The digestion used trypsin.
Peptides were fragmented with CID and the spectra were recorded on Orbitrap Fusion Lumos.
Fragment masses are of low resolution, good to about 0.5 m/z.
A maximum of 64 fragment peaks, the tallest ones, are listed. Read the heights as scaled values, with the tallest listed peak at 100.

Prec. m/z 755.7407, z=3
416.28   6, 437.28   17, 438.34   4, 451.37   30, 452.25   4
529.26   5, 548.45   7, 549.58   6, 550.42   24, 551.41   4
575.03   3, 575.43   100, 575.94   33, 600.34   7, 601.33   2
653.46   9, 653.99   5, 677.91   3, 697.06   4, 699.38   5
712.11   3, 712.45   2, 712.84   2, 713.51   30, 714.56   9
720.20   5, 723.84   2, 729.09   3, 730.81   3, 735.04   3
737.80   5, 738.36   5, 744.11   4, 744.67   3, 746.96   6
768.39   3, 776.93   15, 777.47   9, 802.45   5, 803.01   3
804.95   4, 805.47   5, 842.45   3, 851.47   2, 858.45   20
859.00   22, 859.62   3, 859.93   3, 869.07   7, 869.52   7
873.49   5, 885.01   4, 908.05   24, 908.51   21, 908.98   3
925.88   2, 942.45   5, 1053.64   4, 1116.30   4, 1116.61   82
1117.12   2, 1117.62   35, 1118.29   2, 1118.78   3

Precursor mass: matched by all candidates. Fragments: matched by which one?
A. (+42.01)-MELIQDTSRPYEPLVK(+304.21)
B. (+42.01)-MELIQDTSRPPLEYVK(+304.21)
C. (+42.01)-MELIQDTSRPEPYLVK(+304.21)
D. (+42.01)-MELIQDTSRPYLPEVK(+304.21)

Answer: B

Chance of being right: 99%
Ions assigned:
416.28 b3
437.28 b7^2
451.37 y1
452.25 y1 iso1
529.26 b4
550.42 y2
551.41 y2 iso1
575.43 y7^2
653.46 y8^2
697.06 y9^2
712.45 b12^2
713.51 y3
714.56 y3 iso1
776.93 b13^2
842.45 y4
858.45 b14^2
869.07 y12^2
873.49 b7
908.05 b15^2
942.45 b8-H2O
1116.61 b9